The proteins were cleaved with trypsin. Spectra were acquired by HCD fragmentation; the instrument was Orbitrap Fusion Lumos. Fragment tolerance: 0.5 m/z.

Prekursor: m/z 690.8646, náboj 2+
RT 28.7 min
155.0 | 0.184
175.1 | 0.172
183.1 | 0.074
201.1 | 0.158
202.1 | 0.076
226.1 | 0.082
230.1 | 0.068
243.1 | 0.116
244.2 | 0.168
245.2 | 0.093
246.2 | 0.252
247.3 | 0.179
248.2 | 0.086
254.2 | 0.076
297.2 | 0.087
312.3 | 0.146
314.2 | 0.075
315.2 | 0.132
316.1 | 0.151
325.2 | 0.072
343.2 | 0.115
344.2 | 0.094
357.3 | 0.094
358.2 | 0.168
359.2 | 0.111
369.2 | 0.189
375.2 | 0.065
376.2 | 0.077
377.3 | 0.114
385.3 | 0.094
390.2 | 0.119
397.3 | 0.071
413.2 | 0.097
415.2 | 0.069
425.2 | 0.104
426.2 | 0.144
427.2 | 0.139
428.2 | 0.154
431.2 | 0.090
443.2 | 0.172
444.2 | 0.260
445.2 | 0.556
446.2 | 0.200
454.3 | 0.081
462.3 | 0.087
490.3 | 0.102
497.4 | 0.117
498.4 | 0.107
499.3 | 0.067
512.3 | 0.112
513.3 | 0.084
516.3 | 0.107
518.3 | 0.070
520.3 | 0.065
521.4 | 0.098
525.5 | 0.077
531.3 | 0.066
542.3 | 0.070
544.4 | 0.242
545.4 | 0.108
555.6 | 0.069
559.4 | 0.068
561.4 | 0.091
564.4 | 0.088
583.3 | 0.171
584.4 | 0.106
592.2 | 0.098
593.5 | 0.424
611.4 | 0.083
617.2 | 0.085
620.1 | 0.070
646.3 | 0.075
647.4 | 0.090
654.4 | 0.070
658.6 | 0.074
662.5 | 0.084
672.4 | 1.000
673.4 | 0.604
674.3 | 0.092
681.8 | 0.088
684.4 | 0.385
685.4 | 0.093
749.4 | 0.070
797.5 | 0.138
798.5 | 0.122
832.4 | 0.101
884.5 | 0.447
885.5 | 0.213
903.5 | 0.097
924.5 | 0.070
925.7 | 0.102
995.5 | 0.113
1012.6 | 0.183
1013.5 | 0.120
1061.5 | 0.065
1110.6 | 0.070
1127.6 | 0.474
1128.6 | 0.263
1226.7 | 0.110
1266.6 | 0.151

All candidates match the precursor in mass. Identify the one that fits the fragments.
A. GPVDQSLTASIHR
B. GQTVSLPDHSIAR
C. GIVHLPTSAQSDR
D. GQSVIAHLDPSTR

GPVDQSLTASIHR, choice A. Count the b and y ions that match: 20 for A, 10 for B, 6 for C and 4 for D.

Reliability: 99%
Labelled peaks: 1127.6 y10, 884.5 y8, 684.4 y6, 1128.6 y10 isotope, 885.5 y8 isotope, 369.2 b4, 155.0 b2, 1012.6 y9, 175.1 y1, 583.3 y5, 312.3 y2, 797.5 y7, 1013.5 y9 isotope, 512.3 y4, 1226.7 y11, 425.2 y3, 685.4 y6 isotope, 681.8 p-H2O 2+, 564.4 y10 2+, 662.5 y12 2+, 226.1 a3, 254.2 b3, 1110.6 y10-NH3